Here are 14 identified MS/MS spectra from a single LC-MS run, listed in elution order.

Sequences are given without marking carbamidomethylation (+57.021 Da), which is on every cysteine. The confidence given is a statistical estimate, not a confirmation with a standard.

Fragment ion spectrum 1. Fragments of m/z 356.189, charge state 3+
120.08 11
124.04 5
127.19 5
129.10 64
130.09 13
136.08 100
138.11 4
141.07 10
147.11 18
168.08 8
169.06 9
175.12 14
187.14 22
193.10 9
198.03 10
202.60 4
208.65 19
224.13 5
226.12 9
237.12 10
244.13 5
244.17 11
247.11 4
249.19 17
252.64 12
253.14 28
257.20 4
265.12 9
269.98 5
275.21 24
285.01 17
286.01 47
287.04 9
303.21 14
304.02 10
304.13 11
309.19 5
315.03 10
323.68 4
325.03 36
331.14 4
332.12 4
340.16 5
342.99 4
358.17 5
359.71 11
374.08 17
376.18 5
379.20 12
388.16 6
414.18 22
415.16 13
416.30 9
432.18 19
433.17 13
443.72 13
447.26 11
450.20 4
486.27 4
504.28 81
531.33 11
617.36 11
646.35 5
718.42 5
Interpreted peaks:
147.11 y1 +K
275.21 y2 +K
138.11 y2²⁺
447.26 y4 +GD
224.13 y4²⁺
504.28 y5 +G
252.64 y5²⁺
617.36 y6 +L
309.19 y6²⁺
718.42 y7 +T
359.71 y7²⁺
450.20 b4
129.10 y1-H2O
130.09 y1-NH3
257.20 y2-H2O
486.27 y5-H2O
244.13 y5-NH3²⁺
168.08 b2-H2O
169.06 b2-NH3
331.14 b3-H2O
332.12 b3-NH3
432.18 b4-H2O
433.17 b4-NH3
358.17 int(GGDK)
136.08 Imm-Y
First choice: QGYTLGGDKK
Assignment confidence: 0.99

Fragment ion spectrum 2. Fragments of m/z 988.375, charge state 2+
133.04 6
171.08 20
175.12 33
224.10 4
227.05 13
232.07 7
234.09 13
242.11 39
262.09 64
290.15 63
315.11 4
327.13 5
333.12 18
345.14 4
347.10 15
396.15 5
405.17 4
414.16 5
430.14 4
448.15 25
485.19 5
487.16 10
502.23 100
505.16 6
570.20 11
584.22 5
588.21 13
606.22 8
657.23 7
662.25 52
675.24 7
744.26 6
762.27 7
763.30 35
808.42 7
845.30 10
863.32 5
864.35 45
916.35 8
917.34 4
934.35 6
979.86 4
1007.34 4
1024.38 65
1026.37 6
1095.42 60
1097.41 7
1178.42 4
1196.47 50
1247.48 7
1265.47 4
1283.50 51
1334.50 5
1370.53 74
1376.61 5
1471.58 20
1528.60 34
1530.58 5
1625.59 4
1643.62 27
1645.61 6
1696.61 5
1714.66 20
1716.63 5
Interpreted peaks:
175.12 y1 +R
290.15 y2 +D
405.17 y3 +D
502.23 y4 +P
662.25 y5 +C
763.30 y6 +T
864.35 y7 +T
1024.38 y8 +C
1095.42 y9 +A
1196.47 y10 +T
1283.50 y11 +S
1370.53 y12 +S
1471.58 y13 +T
1528.60 y14 +G
1643.62 y15 +D
1714.66 y16 +A
262.09 b2 +TC
333.12 b3 +A
448.15 b4 +D
606.22 b6 +GT
315.11 b3-H2O
430.14 b4-H2O
487.16 b5-H2O
588.21 b6-H2O
675.24 b7-H2O
762.27 b8-H2O
863.32 b9-H2O
934.35 b10-H2O
234.09 a2
979.86 parent-NH3²⁺
232.07 int(CA)
345.14 int(ADGT)
347.10 int(CAD)
133.04 Imm-C(cam)
First choice: TCADGTSSTACTTCPDDR
Assignment confidence: 0.99

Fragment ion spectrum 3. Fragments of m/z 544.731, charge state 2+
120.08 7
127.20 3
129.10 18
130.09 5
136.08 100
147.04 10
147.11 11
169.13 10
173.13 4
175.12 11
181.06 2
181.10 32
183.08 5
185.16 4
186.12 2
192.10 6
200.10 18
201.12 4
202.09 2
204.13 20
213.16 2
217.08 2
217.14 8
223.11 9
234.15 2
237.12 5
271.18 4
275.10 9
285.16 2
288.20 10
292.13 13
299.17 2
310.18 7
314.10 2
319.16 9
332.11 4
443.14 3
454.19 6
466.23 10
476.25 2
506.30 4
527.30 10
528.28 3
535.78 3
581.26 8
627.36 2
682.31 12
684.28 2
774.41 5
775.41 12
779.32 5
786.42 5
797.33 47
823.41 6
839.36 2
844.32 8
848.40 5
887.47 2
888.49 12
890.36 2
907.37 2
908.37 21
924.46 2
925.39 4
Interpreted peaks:
147.11 y1 +K
204.13 y2 +G
319.16 y3 +D
466.23 y4 +F
581.26 y5 +D
682.31 y6 +T
797.33 y7 +D
925.39 y8 +Q
292.13 b2 +YQ
129.10 y1-H2O
130.09 y1-NH3
186.12 y2-H2O
779.32 y7-H2O
907.37 y8-H2O
908.37 y8-NH3
454.19 y8-H2O²⁺
275.10 b2-NH3
217.08 int(DT)
314.10 int(DTD-H2O)
332.11 int(DTD)
120.08 Imm-F
136.08 Imm-Y
First choice: YQDTDFDGK
Assignment confidence: 0.99

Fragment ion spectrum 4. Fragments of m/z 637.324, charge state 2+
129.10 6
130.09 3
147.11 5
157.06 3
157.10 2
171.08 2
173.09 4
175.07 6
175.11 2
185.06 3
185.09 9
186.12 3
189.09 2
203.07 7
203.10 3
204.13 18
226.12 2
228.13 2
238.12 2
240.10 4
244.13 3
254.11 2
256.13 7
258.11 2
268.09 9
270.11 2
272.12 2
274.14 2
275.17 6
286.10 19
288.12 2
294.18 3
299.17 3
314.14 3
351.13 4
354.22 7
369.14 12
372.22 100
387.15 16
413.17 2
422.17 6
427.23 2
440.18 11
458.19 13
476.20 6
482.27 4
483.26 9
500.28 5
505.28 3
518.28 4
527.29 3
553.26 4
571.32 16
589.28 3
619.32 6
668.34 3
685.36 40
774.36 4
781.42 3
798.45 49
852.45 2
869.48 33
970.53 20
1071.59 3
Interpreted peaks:
147.11 y1 +K
204.13 y2 +G
275.17 y3 +A
372.22 y4 +P
500.28 y5 +Q
571.32 y6 +A
685.36 y7 +N
798.45 y8 +L
869.48 y9 +A
970.53 y10 +T
203.07 b2 +DS
476.20 b5 +TTA
589.28 b6 +L
774.36 b8 +NA
129.10 y1-H2O
130.09 y1-NH3
186.12 y2-H2O
354.22 y4-H2O
483.26 y5-NH3
668.34 y7-NH3
781.42 y8-NH3
527.29 y11-H2O²⁺
185.06 b2-H2O
286.10 b3-H2O
387.15 b4-H2O
458.19 b5-H2O
175.07 a2
171.08 int(ST-H2O)
173.09 int(TA)
175.11 int(TT-CO)
185.09 int(TT-H2O)
189.09 int(ST)
203.10 int(TT)
226.12 int(QP)
228.13 int(LN)
256.13 int(TTA-H2O)
274.14 int(TTA)
299.17 int(ALN)
314.14 int(NAQ)
427.23 int(LNAQ)
First choice: DSTTALNAQPAGK
Assignment confidence: 0.99

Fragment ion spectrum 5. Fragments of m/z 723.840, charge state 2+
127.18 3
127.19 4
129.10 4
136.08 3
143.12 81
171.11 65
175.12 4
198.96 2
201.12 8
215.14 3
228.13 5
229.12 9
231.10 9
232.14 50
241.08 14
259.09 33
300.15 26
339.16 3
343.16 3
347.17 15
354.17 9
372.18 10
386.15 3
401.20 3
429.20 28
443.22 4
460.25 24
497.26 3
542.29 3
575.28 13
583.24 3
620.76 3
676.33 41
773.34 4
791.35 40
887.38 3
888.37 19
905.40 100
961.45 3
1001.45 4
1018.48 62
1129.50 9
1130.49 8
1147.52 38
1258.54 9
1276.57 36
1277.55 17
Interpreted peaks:
175.12 y1 +R
232.14 y2 +G
347.17 y3 +D
460.25 y4 +L
575.28 y5 +D
676.33 y6 +T
791.35 y7 +D
905.40 y8 +N
1018.48 y9 +L
1147.52 y10 +E
1276.57 y11 +E
171.11 b2 +AV
300.15 b3 +E
429.20 b4 +E
443.22 y4-NH3
773.34 y7-H2O
887.38 y8-H2O
888.37 y8-NH3
1001.45 y9-NH3
1129.50 y10-H2O
1130.49 y10-NH3
1258.54 y11-H2O
143.12 a2
401.20 a4
201.12 int(VE-CO)
228.13 int(LN)
229.12 int(VE)
231.10 int(EE-CO)
241.08 int(EE-H2O)
259.09 int(EE)
343.16 int(LND)
354.17 int(EEL-H2O)
372.18 int(EEL)
First choice: AVEELNDTDLDGR
Assignment confidence: 0.99

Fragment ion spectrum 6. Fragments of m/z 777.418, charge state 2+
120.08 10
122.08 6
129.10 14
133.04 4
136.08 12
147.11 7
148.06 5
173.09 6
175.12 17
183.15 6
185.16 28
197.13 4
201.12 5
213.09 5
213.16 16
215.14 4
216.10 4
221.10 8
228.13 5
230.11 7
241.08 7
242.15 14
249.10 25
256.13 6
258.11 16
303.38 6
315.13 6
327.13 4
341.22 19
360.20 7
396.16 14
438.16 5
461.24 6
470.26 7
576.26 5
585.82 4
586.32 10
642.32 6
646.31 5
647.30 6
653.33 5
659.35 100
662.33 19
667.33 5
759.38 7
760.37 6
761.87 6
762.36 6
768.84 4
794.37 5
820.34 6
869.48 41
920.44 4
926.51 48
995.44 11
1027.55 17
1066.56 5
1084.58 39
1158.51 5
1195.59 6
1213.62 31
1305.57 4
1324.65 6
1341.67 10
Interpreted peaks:
175.12 y1 +R
360.20 y3 +GQ
461.24 y4 +T
659.35 y6 +PT
869.48 y8 +PI
926.51 y9 +G
1027.55 y10 +T
1084.58 y11 +G
1213.62 y12 +E
1341.67 y13 +Q
213.16 b2 +VI
341.22 b3 +Q
470.26 b4 +E
642.32 y6-NH3
1066.56 y11-H2O
1324.65 y13-NH3
662.33 y13-H2O²⁺
667.33 b7-H2O
185.16 a2
216.10 int(GTG)
230.11 int(QE-CO)
242.15 int(IQ)
256.13 int(TGP)
258.11 int(QE)
315.13 int(QEG)
First choice: VIQEGTGPIPTTGQR
Assignment confidence: 0.99

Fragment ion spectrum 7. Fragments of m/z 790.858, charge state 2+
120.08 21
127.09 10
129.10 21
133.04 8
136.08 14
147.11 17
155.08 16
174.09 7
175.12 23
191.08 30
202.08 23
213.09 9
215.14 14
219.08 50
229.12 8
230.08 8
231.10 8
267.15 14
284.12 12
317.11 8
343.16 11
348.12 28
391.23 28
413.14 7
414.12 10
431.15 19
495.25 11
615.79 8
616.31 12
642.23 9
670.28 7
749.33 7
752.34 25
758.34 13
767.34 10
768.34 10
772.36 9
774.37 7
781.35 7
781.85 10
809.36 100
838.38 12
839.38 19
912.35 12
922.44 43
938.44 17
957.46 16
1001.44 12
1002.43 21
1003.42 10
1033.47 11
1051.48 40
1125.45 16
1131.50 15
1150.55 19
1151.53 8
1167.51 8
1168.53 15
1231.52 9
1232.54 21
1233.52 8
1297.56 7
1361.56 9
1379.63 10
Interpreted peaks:
147.11 y1 +K
495.25 y5
752.34 y7 +PC
809.36 y8 +G
922.44 y9 +I
1051.48 y10 +E
1150.55 y11 +V
1379.63 y14 +GGD
202.08 b2 +NS
431.15 b5 +GGD
129.10 y1-H2O
1033.47 y10-H2O
413.14 b5-H2O
414.12 b5-NH3
642.23 b7-NH3
174.09 a2
230.08 int(GGD)
317.11 int(SGGD)
120.08 Imm-F
133.04 Imm-C(cam)
First choice: NSGGDVEIGPCGGFSK
Assignment confidence: 0.99
Probable second peptide in the scan: M[Oxidation]AETEYANM[Oxidation]DPFK [z=2] - b2 219.08, b3 348.12, y3 391.23, y6 767.34, y7 838.38, y8 1001.44, y10 1231.52

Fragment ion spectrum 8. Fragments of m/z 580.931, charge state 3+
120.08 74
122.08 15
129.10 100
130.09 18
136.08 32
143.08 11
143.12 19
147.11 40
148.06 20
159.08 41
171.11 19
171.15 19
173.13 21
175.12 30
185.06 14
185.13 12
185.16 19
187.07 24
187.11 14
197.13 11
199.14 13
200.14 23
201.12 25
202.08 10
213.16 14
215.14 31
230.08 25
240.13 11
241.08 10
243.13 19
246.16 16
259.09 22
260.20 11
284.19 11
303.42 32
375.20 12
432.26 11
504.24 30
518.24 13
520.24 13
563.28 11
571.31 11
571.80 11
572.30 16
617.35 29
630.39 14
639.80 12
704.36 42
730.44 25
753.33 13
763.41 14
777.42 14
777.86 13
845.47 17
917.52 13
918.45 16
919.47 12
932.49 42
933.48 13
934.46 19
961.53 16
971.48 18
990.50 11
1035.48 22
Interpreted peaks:
175.12 y1 +R
246.16 y2 +A
375.20 y3 +E
504.24 y4 +E
704.36 y6 +SL
1035.48 y9 +PSM[Oxidation]
518.24 y9²⁺
639.80 y11²⁺ +KD
777.86 y13²⁺ +FE
187.07 b2 +DA
971.48 y9-CH4SO
159.08 a2
520.24 int(FEKD)
120.08 Imm-F
First choice: DAFEKDPSM[Oxidation]SLEEAR
Assignment confidence: 0.99

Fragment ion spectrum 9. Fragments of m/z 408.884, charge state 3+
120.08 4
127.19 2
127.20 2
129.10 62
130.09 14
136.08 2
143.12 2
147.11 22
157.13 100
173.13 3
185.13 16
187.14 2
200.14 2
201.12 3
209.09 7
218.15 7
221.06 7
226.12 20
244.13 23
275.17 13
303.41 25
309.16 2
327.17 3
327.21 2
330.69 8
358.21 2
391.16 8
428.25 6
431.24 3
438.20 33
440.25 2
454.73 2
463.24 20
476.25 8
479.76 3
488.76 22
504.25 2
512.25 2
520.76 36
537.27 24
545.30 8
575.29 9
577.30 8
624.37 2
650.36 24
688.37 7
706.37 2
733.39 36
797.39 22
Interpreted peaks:
147.11 y1 +K
438.20 y4 +M[Oxidation]GS
537.27 y5 +V
650.36 y6 +I
797.39 y7 +M[Oxidation]
463.24 y8²⁺ +K
520.76 y9²⁺ +D
577.30 y10²⁺ +I
185.13 b2 +AI
428.25 b4 +DK
575.29 b5 +M[Oxidation]
688.37 b6 +I
129.10 y1-H2O
130.09 y1-NH3
733.39 y7-CH4SO
431.24 y8-CH4SO²⁺
454.73 y8-NH3²⁺
488.76 y9-CH4SO²⁺
512.25 y9-NH3²⁺
545.30 y10-CH4SO²⁺
157.13 a2
244.13 int(DK)
391.16 int(DKM[Oxidation])
504.25 int(IDKM[Oxidation])
First choice: AIDKM[Oxidation]IVM[Oxidation]GSK
Assignment confidence: 0.99

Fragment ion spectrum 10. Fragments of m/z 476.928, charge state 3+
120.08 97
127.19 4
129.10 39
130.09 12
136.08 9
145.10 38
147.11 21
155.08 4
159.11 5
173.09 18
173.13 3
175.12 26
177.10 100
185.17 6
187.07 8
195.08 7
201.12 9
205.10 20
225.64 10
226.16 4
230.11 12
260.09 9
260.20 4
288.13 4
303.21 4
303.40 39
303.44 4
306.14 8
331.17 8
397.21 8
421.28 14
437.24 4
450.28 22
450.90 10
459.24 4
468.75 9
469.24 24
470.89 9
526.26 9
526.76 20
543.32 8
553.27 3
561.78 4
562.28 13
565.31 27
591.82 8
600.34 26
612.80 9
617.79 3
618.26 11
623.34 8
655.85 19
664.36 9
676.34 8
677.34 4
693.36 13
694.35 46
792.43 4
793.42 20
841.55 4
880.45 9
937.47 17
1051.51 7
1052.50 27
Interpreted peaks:
147.11 y1 +K
260.20 y2 +I
841.55 y7
421.28 y7²⁺
543.32 y9²⁺ +DE
600.34 y10²⁺ +N
664.36 y11²⁺ +Q
230.11 b2 +TQ
129.10 y1-H2O
130.09 y1-NH3
591.82 y10-NH3²⁺
655.85 y11-NH3²⁺
1052.50 b9-H2O
526.76 b9-H2O²⁺
First choice: TQNDEPKKEVIK
Assignment confidence: 0.99

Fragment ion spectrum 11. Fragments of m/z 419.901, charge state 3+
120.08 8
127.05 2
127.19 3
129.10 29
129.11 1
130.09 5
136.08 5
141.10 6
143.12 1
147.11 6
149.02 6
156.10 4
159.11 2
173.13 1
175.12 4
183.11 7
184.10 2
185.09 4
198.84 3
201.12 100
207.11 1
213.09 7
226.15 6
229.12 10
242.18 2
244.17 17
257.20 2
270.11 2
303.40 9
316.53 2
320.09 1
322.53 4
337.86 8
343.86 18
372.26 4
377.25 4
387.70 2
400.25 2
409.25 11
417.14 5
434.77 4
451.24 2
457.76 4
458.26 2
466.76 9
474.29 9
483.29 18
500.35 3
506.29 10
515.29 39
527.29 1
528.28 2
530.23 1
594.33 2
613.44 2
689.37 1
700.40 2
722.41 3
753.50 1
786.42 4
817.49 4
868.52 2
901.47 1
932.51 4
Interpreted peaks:
147.11 y1 +K
244.17 y2 +P
372.26 y3 +K
500.35 y4 +K
613.44 y5 +I
817.49 y7 +GM[Oxidation]
409.25 y7²⁺
932.51 y8 +D
466.76 y8²⁺
515.29 y9²⁺ +P
343.86 y9³⁺
229.12 b2 +DL
129.10 y1-H2O
130.09 y1-NH3
226.15 y2-H2O
753.50 y7-CH4SO
377.25 y7-CH4SO²⁺
868.52 y8-CH4SO
434.77 y8-CH4SO²⁺
457.76 y8-H2O²⁺
458.26 y8-NH3²⁺
483.29 y9-CH4SO²⁺
506.29 y9-H2O²⁺
201.12 a2
185.09 int(PD-CO)
213.09 int(PD)
242.18 int(IK)
257.20 int(KK)
270.11 int(PDG)
417.14 int(PDGM[Oxidation])
530.23 int(PDGM[Oxidation]I)
First choice: DLPDGM[Oxidation]IKKPK
Assignment confidence: 0.99

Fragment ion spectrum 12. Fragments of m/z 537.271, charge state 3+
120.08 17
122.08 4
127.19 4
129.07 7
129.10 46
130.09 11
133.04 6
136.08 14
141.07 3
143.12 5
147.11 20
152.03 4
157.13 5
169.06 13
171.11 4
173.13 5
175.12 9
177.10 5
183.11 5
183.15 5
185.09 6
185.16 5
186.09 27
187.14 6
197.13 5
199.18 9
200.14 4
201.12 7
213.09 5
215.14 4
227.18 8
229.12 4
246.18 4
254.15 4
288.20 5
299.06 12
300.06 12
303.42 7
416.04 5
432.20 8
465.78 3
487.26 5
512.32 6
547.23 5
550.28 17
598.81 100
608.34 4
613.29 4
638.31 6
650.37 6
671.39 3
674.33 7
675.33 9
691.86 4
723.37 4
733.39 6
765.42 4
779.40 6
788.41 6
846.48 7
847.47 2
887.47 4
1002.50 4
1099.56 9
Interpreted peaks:
175.12 y1 +R
432.20 y3 +CP
547.23 y4 +D
675.33 y5 +K
788.41 y6 +L
887.47 y7 +V
1002.50 y8 +D
1099.56 y9 +P
550.28 y9²⁺
598.81 y10²⁺ +P
186.09 b2 +GQ
169.06 b2-NH3
133.04 Imm-C(cam)
First choice: GQLDPPDVLKDCPR
Assignment confidence: 0.99

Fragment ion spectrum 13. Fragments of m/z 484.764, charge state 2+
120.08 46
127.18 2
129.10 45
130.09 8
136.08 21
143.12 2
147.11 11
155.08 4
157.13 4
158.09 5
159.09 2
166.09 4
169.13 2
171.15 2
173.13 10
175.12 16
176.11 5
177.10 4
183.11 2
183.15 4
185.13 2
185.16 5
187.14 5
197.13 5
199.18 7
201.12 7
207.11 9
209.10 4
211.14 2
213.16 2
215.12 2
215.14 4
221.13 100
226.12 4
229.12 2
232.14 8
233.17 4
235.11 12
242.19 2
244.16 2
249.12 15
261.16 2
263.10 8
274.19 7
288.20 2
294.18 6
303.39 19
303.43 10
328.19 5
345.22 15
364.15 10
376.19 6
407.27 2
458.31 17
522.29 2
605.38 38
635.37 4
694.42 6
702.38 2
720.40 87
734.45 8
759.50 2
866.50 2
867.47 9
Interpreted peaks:
175.12 y1 +R
232.14 y2 +G
345.22 y3 +L
458.31 y4 +I
605.38 y5 +F
720.40 y6 +D
867.47 y7 +F
249.12 b2 +TF
364.15 b3 +D
158.09 y1-NH3
215.12 y2-NH3
221.13 a2
233.17 int(FI-CO)
235.11 int(FD-CO)
261.16 int(FI)
263.10 int(FD)
376.19 int(DFI)
120.08 Imm-F
First choice: TFDFILGR
Assignment confidence: 0.99

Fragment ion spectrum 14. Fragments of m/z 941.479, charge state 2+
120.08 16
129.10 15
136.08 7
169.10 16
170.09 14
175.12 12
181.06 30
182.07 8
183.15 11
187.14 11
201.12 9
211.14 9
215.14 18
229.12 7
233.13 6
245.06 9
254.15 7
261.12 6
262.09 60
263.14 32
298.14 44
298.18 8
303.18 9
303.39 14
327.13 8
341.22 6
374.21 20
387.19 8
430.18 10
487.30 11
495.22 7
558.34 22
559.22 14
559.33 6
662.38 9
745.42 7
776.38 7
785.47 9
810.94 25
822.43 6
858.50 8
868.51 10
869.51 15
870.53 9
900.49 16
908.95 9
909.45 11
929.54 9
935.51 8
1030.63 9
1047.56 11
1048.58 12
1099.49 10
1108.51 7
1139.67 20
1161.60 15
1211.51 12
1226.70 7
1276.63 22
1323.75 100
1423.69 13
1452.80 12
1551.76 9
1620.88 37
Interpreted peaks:
745.42 y6
858.50 y7 +L
929.54 y8 +A
1139.67 y10 +PL
1226.70 y11 +S
1323.75 y12 +P
662.38 y12²⁺
1452.80 y13 +E
1620.88 y15 +PA
810.94 y15²⁺
262.09 b2 +NM[Oxidation]
430.18 b4 +PA
559.22 b5 +E
129.10 y1-H2O
245.06 b2-NH3
495.22 b5-CH4SO
298.14 int(PAE)
298.18 int(SPL)
First choice: NM[Oxidation]PAEPSPLALQDLIEK
Assignment confidence: 0.90
Probable second peptide in the scan: ASIDAFDNFDNIALAQR [z=2] - y1 175.12, y2 303.18, y3 374.21, b4 387.19, y4 487.30, y5 558.34, y8 900.49, y9 1047.56, y10 1161.60, y11 1276.63, y12 1423.69

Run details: Protein digestion was performed with trypsin. Frag. method: HCD.